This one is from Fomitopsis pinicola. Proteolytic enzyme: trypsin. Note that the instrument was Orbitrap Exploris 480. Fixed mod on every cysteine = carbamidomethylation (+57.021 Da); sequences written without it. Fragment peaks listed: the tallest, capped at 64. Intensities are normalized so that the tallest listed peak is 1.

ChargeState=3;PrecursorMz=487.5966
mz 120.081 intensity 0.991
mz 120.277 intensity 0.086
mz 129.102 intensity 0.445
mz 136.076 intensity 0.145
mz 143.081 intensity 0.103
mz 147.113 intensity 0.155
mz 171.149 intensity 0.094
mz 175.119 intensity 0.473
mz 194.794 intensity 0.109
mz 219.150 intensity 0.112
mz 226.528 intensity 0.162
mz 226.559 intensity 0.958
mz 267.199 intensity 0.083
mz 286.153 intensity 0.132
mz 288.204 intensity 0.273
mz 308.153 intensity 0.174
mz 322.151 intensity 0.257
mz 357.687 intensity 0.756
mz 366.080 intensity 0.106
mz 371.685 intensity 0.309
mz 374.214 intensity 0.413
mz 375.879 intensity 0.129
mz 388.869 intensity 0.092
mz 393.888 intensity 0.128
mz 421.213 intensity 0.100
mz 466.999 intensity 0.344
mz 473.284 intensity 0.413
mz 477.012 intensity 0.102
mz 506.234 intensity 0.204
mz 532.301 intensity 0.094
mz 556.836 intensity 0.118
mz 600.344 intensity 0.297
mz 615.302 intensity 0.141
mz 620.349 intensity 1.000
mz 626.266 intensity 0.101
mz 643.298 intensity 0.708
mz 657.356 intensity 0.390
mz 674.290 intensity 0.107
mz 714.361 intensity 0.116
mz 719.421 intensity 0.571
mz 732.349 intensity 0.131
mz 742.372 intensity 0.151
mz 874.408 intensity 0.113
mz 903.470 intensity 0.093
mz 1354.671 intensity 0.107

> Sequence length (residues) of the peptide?
12 residues long.

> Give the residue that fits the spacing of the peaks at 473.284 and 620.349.
A gap of 147.065 fits phenylalanine (F), residue mass 147.068.

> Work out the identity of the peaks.
y1 (175.119) | y3 (374.214) | y4 (473.284) | y5 (620.349) | y6 (719.421) | y11^2+ (657.356) | b4 (506.234) | b5 (643.298) | b5^2+ (322.151) | b6 (742.372) | b6^2+ (371.685) | b7^2+ (421.213) | y2-17 (286.153) | b5-17 (626.266) | a5 (615.302) | immonium F (120.081)

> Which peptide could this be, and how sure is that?
FSDRHVVFVAQR
Conf.: 0.99
Competing matches: none

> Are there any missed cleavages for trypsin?
Yes: after R4 (1 in all).

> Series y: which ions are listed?
y1, y3, y4, y5, y6 and y11.

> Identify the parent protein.
40S ribosomal protein S7 (DAEQUDRAFT_724141, A0A165S6U2, Daedalea quercina), residues 90 to 101; number of other genes with the same peptide: 1.